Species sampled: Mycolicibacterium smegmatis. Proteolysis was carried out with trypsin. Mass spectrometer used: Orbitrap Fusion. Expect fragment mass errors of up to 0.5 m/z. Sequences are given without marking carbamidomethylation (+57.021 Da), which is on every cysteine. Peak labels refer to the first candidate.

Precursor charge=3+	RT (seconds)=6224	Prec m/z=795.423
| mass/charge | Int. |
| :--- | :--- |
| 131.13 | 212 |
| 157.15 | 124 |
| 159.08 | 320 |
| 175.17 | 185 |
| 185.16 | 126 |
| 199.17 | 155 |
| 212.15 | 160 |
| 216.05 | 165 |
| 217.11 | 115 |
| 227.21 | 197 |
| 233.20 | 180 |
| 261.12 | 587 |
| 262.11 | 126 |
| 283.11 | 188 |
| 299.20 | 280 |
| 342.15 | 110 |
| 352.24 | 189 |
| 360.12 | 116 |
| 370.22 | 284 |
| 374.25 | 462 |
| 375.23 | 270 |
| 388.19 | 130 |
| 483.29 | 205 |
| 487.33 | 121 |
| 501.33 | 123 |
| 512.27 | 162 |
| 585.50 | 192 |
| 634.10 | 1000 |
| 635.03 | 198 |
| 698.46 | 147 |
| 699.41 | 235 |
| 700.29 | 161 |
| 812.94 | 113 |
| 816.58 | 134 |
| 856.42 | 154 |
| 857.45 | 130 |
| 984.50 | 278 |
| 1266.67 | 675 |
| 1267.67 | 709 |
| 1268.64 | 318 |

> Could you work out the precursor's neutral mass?
Neutral mass: 2383.247 Da; formula: (m/z − 1.00728) × 3.

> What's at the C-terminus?
R (arginine).

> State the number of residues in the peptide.
A total of 22 residues.

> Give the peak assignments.
a2	131.13
y1-H2O	157.15
y1	175.17
b3	216.05
b4-H2O	299.20
b5-H2O	370.22
y3	375.23
b5	388.19
b6-H2O	483.29
b6	501.33
y4	512.27
y11++	634.10
y5	698.46
y12++	699.41
y7	856.42
y8	984.50
y11	1266.67

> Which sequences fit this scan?
SAGTAILFLLMPGQQSAWHTVR - 0.99